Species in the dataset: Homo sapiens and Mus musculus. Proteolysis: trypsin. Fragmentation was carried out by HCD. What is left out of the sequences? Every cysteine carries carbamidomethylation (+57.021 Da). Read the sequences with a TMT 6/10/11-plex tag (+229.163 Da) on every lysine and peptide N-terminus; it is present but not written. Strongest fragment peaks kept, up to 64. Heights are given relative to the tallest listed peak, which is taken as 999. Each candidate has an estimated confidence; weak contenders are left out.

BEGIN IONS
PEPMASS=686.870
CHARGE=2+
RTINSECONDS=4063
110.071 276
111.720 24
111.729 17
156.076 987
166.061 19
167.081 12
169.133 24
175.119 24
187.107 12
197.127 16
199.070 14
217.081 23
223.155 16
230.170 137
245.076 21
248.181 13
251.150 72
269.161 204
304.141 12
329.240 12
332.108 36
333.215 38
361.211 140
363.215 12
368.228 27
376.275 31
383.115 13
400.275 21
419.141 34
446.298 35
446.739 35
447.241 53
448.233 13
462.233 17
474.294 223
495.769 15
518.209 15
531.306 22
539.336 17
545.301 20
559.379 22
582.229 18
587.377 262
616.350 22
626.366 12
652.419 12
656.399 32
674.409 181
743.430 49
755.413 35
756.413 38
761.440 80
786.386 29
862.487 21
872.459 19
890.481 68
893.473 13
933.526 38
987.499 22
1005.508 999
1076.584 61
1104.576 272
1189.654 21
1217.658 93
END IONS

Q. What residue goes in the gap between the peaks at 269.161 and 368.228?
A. Taking the difference yields 99.067, in agreement with valine (V), residue mass 99.068.

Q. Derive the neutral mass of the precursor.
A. Using (m/z − 1.00728) × 2, the mass is 1371.725 Da.

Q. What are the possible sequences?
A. MLISSEDVLH
How sure: almost certain, 99%
Other candidates: n/a

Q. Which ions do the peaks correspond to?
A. 110.071 is Imm-H; 156.076 is y1; 199.070 is internal-SE-H2O; 217.081 is internal-SE; 230.170 is whole tag; 245.076 is internal-ED; 251.150 is y2-H2O; 269.161 is y2; 332.108 is internal-SED; 333.215 is a1; 361.211 is b1; 368.228 is y3; 419.141 is internal-SSED; 446.298 is a2; 474.294 is b2; 559.379 is a3; 587.377 is b3; 656.399 is b4-H2O; 674.409 is b4; 743.430 is b5-H2O; 761.440 is b5; 862.487 is a6; 890.481 is b6; 987.499 is b7-H2O; 1005.508 is b7; 1076.584 is a8; 1104.576 is b8; 1217.658 is b9

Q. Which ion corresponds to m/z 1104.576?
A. The ion observed at m/z 1104.576 is b8. It represents the first 8 residues (MLISSEDV), charge 1+.

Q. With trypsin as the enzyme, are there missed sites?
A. Missed cleavages: none.